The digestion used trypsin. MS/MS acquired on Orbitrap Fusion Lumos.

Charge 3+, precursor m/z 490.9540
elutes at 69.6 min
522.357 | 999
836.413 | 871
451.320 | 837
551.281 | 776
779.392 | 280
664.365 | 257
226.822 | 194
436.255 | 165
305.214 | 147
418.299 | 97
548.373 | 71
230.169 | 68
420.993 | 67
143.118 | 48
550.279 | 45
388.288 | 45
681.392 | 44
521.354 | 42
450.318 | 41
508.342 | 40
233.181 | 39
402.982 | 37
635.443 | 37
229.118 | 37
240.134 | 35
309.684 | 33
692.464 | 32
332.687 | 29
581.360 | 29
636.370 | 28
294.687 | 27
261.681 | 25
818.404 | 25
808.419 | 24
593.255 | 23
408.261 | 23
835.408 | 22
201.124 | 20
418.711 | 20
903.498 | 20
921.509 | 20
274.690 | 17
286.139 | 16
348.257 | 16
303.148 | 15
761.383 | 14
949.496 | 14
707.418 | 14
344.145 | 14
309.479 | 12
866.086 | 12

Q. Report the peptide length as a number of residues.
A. Its length is 8 residues.

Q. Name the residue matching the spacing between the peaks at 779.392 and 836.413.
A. Here the gap is 57.021, a match for glycine (G) with its residue mass of 57.021.

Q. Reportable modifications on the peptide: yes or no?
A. Yes, it bears a TMTpro tag on the N-terminus and a TMTpro tag on K8.

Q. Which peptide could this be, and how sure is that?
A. {"(tmtpro)-MDLDGLAK(tmtpro)": 0.99}

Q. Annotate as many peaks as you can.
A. 522.357 y2; 836.413 b5; 451.320 y1; 551.281 b2; 779.392 b4; 664.365 b3; 436.255 b1; 305.214 tag ion; 635.443 y3; 229.118 internal-DL; 692.464 y4; 636.370 a3; 261.681 y2^2+; 818.404 b5-H2O; 808.419 a5; 408.261 a1; 201.124 internal-DL-CO; 921.509 a6; 286.139 internal-LDG; 761.383 b4-H2O; 949.496 b6; 344.145 internal-DLD

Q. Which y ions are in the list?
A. y1, y2, y3 and y4.

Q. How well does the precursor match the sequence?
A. m/z calculated: 490.9542. Resulting error: -0.5 ppm.

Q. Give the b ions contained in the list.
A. b1, b2, b3, b4, b5 and b6.

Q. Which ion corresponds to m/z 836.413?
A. m/z: 836.413 | Ion: b5 | Description: the first 5 residues (MDLDG), charge 1+